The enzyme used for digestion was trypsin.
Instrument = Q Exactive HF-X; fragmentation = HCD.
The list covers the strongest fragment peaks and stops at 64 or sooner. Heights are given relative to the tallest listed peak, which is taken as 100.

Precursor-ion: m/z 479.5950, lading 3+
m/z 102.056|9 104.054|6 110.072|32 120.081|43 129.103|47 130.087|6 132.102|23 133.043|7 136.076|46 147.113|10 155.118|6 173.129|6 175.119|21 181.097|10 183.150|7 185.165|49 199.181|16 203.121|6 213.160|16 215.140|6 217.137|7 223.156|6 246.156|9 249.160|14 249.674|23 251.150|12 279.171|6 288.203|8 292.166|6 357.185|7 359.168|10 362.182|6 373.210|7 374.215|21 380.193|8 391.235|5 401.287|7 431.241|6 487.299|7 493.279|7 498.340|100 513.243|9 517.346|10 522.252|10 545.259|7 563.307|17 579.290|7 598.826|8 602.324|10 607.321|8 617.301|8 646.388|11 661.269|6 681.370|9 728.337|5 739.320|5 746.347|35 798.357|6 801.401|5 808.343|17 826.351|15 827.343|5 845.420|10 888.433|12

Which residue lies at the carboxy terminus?
Arginine, symbol R.

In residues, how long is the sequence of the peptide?
Residues: 13.

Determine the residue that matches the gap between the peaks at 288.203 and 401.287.
The observed gap, 113.084, agrees with the residue mass of leucine or isoleucine (L/I), 113.084.

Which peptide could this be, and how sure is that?
VLHDGGC[Carbamidomethyl]SLPILR
Confidence: 0.99

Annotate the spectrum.
m/z 498.340: y4
m/z 185.165: a2
m/z 110.072: H immonium
m/z 249.674: y4++
m/z 175.119: y1
m/z 808.343: b8-H2O
m/z 213.160: b2
m/z 826.351: b8
m/z 288.203: y2
m/z 579.290: b6
m/z 401.287: y3
m/z 133.043: C(cam) immonium
m/z 798.357: a8
m/z 739.320: b7

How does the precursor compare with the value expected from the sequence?
Error in ppm: +1.8 (calculated m/z 479.5941).

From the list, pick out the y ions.
y1, y2, y3 and y4.

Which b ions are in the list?
b2, b6, b7 and b8.